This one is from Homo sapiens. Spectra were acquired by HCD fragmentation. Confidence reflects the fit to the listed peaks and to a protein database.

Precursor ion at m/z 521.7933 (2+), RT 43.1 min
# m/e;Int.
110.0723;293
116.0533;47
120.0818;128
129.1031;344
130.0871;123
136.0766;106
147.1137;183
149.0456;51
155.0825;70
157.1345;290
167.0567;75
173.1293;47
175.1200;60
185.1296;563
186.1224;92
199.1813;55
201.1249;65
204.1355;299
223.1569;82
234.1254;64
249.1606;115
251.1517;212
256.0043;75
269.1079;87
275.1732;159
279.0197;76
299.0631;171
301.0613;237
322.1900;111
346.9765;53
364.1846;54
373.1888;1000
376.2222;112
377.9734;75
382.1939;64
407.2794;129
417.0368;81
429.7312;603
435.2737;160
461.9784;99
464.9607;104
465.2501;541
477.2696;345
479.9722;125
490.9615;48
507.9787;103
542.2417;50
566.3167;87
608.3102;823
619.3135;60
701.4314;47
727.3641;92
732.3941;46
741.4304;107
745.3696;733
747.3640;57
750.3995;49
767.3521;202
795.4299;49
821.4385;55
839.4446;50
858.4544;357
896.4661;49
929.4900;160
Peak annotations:
| m/z | ion |
|---|---|
| 110.0723 | immonium H |
| 129.1031 | y1-H2O |
| 130.0871 | y1-NH3 |
| 147.1137 | y1 |
| 157.1345 | a2 |
| 185.1296 | b2 |
| 204.1355 | y2 |
| 223.1569 | internal LH-CO |
| 251.1517 | internal LH |
| 269.1079 | internal HM |
| 275.1732 | y3 |
| 322.1900 | internal ALH |
| 364.1846 | y7-H2O 2+ |
| 373.1888 | y7 2+ |
| 376.2222 | y4 |
| 382.1939 | internal LHM |
| 407.2794 | a4 |
| 429.7312 | y8 2+ |
| 435.2737 | b4 |
| 465.2501 | y9 2+ |
| 477.2696 | y5 |
| 566.3167 | b5 |
| 608.3102 | y6 |
| 727.3641 | y7-H2O |
| 745.3696 | y7 |
| 750.3995 | b7-H2O |
| 821.4385 | b8-H2O |
| 839.4446 | b8 |
| 858.4544 | y8 |
| 896.4661 | b9 |
| 929.4900 | y9 |
Match: IALHMTTAGK
Match probability: 99%
Theoretical neutral mass: 1041.5641 Da
Precursor error: +7.6 ppm
Cleavages seen: 9 of 9
From protein: Recoverin (RCVRN, P35243)
Protein positions: 88-97
Protein's organism: Homo sapiens
Measured neutral mass: 1041.572 Da